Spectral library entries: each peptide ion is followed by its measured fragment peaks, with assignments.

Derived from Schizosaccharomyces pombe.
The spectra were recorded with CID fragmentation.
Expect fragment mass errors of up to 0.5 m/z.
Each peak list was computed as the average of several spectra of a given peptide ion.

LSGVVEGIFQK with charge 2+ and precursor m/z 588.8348
201.20[5] b2+
240.20[5] b3-H2O+
258.20[6]
276.20[5]
329.20[19] a4+
343.20[5]
357.20[16] b4+
411.20[6]
422.20[34] y3+
428.30[6] a5+
438.30[5] b5-H2O+
456.30[14] b5+
468.30[5]
471.20[7]
532.50[9] y10++
534.40[5]
535.50[10]
540.20[5]
550.50[6]
552.50[10]
553.30[10]
554.30[20]
557.30[10] a6+
558.40[8]
560.40[9]
561.00[8]
562.10[15]
562.80[7]
567.30[28] b6-H2O+
568.30[6] b6-H2O+ isotope
570.50[13]
571.20[18]
572.50[6]
573.60[9]
574.20[7]
575.30[5]
576.40[12]
576.80[13]
577.20[6]
578.80[15]
579.60[58] p-H2O++
580.40[34]
592.50[5]
642.40[9] b7+
671.40[5]
672.40[7]
673.90[5]
718.20[5]
721.40[52] y6+
722.50[12] y6+ isotope
737.40[8] b8-H2O+
741.60[5]
755.40[18] b8+
756.40[5] b8+ isotope
820.40[100] y7+
821.50[27] y7+ isotope
898.60[6]
899.50[5]
902.70[6]
919.60[6] y8+
976.50[34] y9+
977.60[9] y9+ isotope
1030.40[14] b10+
1031.50[7] b10+ isotope
ID confidence: near certain, 99%

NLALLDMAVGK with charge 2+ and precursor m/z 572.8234
200.00[14] a2+
204.10[9] y2+
211.10[6] b2-NH3+
228.00[26] b2+
281.20[7] b3-H2O+
299.20[37] b3+
303.20[11] y3+
374.30[5] y4+
412.20[23] b4+
414.40[4]
470.20[5]
471.00[5]
486.00[5]
490.90[8]
497.30[9] a5+
502.40[6]
504.30[5]
505.40[7]
508.40[11]
511.40[6]
515.60[11]
519.60[18]
523.50[5]
525.30[23] b5+
528.50[6]
536.60[16]
537.70[27]
541.70[14]
544.20[6]
600.30[5]
615.30[6]
620.40[38] y6+
625.80[7]
641.60[7]
663.00[7]
668.10[5]
669.80[8]
682.70[7]
693.60[6]
700.80[6]
713.50[5]
714.40[6]
715.90[5]
719.10[7]
723.60[7]
733.30[92] y7+
734.50[11]
736.80[7]
745.50[5]
753.10[5]
753.80[6]
758.40[8]
765.60[5]
769.40[4]
771.20[7]
795.80[6]
825.50[7]
842.40[17] b8+
846.40[62] y8+
847.30[9] y8+ isotope
917.40[100] y9+
918.40[13] y9+ isotope
923.40[6] b9-H2O+
941.30[34] b9+
ID confidence: near certain, 99%

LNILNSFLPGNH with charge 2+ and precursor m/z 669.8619
228.20[5] b2+
327.20[2] y3+
341.30[8] b3+
406.20[6] y4-H2O+
407.20[6] y4-NH3+
424.20[100] y4+
425.30[5] y4+ isotope
426.30[2]
454.30[4] b4+
537.30[21] y5+
538.50[2]
551.30[4] b5-NH3+
556.40[2]
560.70[2]
568.30[5] b5+
617.20[2]
620.30[2]
623.40[3]
625.30[3]
627.40[2] a6+
634.50[4]
637.60[3]
638.50[5]
639.40[3]
642.10[4]
643.40[5]
646.80[2]
651.30[9]
652.30[12]
653.30[5]
655.30[6] b6+
656.20[3] b6+ isotope
657.10[5]
660.60[14]
661.50[8]
684.40[6] y6+
767.30[5]
768.30[5]
771.40[13] y7+
772.40[2] y7+ isotope
784.70[5]
785.50[11] b7-NH3+
786.50[2] b7-NH3+ isotope
802.40[7] b7+
803.60[2] b7+ isotope
853.20[2]
867.50[3] y8-H2O+
868.50[3]
880.60[6]
881.50[12]
882.40[3]
885.40[24] y8+
886.40[4] y8+ isotope
889.60[2]
890.50[3]
897.50[16] b8-H2O+
898.40[59]
899.50[9]
915.40[31] b8+
916.50[6] b8+ isotope
981.50[2] y9-NH3+
998.50[14] y9+
999.50[3] y9+ isotope
1111.60[5] y10+
ID confidence: near certain, 99%

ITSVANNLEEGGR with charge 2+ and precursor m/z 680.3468
215.30[8] b2+
270.10[5]
284.20[9] b3-H2O+
289.20[19] y3+
355.10[6]
383.10[15] b4-H2O+
409.10[5]
418.30[40] y4+
472.20[12] b5+
529.30[14] y5-H2O+
530.40[6] y5-H2O+ isotope
533.10[8]
547.30[53] y5+
548.30[20] y5+ isotope
555.90[15]
564.40[39] y11-H2O++
573.40[64] y11++
582.30[7]
614.70[5]
615.50[7]
617.40[5]
620.50[9]
621.50[7]
622.60[5]
624.00[24] y12++
627.40[11]
630.00[5]
635.30[5]
644.40[9]
648.30[23]
649.40[10]
652.40[14]
656.60[8]
657.80[7]
659.40[21]
661.50[80]
662.50[100]
663.50[25]
664.50[7]
665.80[8]
667.00[13]
670.10[29]
671.20[38] p-H2O++
700.20[5]
761.00[5]
774.40[30] y7+
777.00[5]
796.30[10]
797.20[5]
888.40[71] y8+
889.50[20] y8+ isotope
924.30[7]
925.30[15]
926.20[7]
942.50[17] b9+
943.40[9] b9+ isotope
959.40[80] y9+
960.50[32] y9+ isotope
1053.30[6]
1058.60[12] y10+
1059.60[5] y10+ isotope
1128.20[5]
1145.50[32] y11+
1146.60[7] y11+ isotope
ID confidence: near certain, 99%

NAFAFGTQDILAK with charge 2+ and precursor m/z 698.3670
331.30[10]
333.00[57] b3+
404.00[30] b4+
523.30[10]
534.10[16] b5-NH3+
538.30[13]
550.20[10]
551.00[50] b5+
552.00[15] b5+ isotope
566.30[13]
567.30[14]
583.00[15]
584.40[12]
585.60[9]
591.00[10] b6-NH3+
593.40[12]
596.90[18]
598.40[11]
605.80[22] y11++
607.10[19]
607.90[20] b6+
609.00[26]
613.00[11]
623.70[10]
632.00[11]
634.10[12]
639.30[11]
659.10[9]
662.10[10]
664.50[15]
666.90[20]
667.90[29]
668.70[16]
670.20[11]
674.30[13]
675.30[17]
676.40[23]
678.10[13]
679.40[20]
680.40[100]
681.30[90]
682.50[29]
683.50[17]
685.80[12]
687.00[19] y6+
689.10[34] p-H2O++
689.90[10]
731.60[11]
788.40[12] y7+
845.20[88] y8+
846.30[26] y8+ isotope
925.60[13]
974.30[15] y9-H2O+
992.40[89] y9+
993.40[25] y9+ isotope
1063.40[83] y10+
1064.40[25] y10+ isotope
1065.40[23]
1100.20[17]
1178.20[26] b11+
1179.20[15] b11+ isotope
1210.30[30] y11+
1232.50[10]
1249.30[22] b12+
ID confidence: near certain, 99%

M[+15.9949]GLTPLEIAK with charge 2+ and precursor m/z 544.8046
205.00[11] b2+
218.20[3] y2+
236.10[2]
254.20[6]
272.20[2]
290.20[4] a3+
318.10[30] b3+
319.20[2]
331.30[4] y3+
335.80[2]
401.20[14] b4-H2O+
419.20[14] b4+
433.80[3]
460.40[3] y4+
476.20[3]
481.30[10]
482.10[2]
485.20[3]
487.60[2]
490.00[4]
492.30[3]
495.50[2]
504.00[10]
504.40[2]
508.30[3]
509.20[4]
512.80[34]
513.50[10]
516.60[2]
517.70[5]
518.50[3]
522.00[2]
523.10[3]
524.30[2]
525.00[2]
526.50[13]
527.30[10]
528.50[5]
529.30[3]
531.10[3]
532.00[7]
535.70[99] p-H2O++
536.40[27]
597.50[2]
598.30[4]
649.80[2]
654.20[2]
668.10[2]
670.40[61] y6+
671.40[10] y6+ isotope
701.80[5]
702.50[4]
703.10[3]
740.40[2] b7-H2O+
758.50[3] b7+
771.40[100] y7+
772.50[18] y7+ isotope
808.50[5]
853.50[4] b8-H2O+
871.50[4] b8+
884.60[7] y8+
924.50[3]
941.60[4] y9+
942.50[3] b9+
ID confidence: near certain, 99%